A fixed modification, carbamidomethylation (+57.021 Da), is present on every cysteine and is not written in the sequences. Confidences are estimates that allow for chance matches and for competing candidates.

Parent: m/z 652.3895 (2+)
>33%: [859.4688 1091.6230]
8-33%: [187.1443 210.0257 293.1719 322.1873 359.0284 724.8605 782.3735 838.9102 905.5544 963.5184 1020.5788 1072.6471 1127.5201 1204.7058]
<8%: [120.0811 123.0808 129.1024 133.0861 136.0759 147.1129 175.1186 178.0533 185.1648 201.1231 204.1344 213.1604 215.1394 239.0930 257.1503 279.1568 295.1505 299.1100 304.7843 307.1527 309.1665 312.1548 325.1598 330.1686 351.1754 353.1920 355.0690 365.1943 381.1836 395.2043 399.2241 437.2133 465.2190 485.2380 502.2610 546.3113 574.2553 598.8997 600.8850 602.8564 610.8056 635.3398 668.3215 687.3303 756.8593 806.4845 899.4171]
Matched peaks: 147.1129 [y1 +K]; 204.1344 [y2 +G]; 806.4845 [y7]; 905.5544 [y8 +V]; 1020.5788 [y9 +D]; 1091.6230 [y10 +A]; 546.3113 [y10++]; 1204.7058 [y11 +L]; 602.8564 [y11++]; 213.1604 [b2 +VL]; 399.2241 [b4 +AD]; 129.1024 [y1-H2O]; 185.1648 [a2]; 136.0759 [Y immonium]
Peptide: VLADVLRGYLGK
Reliability: 99%
Close rivals: nothing close
Elemental formula: C60H102N16O16
Mass error: -1.2 ppm
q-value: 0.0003
Protein match: Glycerol-3-phosphate acyltransferase (CHLRE_06g273250v5, H9CTH0)
Residues: 400-411
Observed mass: 1302.764 Da
Order not fixed by the main ion series: L6-L10

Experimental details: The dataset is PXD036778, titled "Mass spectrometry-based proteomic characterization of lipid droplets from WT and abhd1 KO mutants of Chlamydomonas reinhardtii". The origin of the sample is Chlamydomonas reinhardtii. Sample conditions: material: isolated lipid droplets; treatment: nitrogen starvation; genotype: wild type. The peptides result from digestion with trypsin. Measurements were performed with Q Exactive HF as the instrument.